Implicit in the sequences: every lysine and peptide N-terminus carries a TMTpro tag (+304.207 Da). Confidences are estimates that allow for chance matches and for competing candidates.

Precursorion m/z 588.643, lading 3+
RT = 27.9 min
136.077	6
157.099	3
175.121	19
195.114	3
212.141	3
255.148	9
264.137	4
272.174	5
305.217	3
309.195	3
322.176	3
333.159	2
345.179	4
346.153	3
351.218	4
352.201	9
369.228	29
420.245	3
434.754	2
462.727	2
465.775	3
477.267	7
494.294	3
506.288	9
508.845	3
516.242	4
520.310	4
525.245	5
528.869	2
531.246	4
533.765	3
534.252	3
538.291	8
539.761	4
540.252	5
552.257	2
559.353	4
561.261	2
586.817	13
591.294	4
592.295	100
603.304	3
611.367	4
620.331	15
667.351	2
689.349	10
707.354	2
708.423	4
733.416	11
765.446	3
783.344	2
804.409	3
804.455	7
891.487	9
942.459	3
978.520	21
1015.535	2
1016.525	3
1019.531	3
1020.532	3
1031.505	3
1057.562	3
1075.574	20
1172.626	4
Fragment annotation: [(175.121, "y1 +R"), (272.174, "y2 +P"), (369.228, "y3 +P"), (506.288, "y4 +H"), (620.331, "y5 +N"), (733.416, "y6 +L"), (804.455, "y7 +A"), (891.487, "y8 +S"), (978.520, "y9 +S"), (1075.574, "y10 +P"), (538.291, "y10^2"), (1172.626, "y11 +P"), (586.817, "y11^2"), (420.245, "b1 +D"), (477.267, "b2 +G"), (592.295, "b3 +D"), (689.349, "b4 +P"), (1031.505, "b8"), (255.148, "y2-NH3"), (351.218, "y3-H2O"), (352.201, "y3-NH3"), (603.304, "y5-NH3"), (1057.562, "y10-H2O"), (942.459, "b7-H2O"), (195.114, "PP internal"), (305.217, "tag ion")]
Possible peptides:
  DGDPPSSALNHPPR (0.99)
Formula: C69[13C]7H119N21[15N]2O25
Theoretical neutral mass: 1762.8923 Da
Explained intensity: 73%
Backbone bonds with an ion: 13 of 13
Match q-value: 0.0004
Source protein: 480-kDa ankyrinG (Ank3, W6PPR4)
Location: 2927-2940

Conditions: Material from Mus musculus was analysed. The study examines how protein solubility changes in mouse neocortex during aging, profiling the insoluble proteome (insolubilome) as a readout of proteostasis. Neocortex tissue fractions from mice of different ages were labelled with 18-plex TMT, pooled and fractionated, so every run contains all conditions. Conditions of this sample: run type: fraction series; material: neocortex; fraction: basic pH fraction 30. Protein cleavage by trypsin. Instrument: Orbitrap Exploris 480, HCD.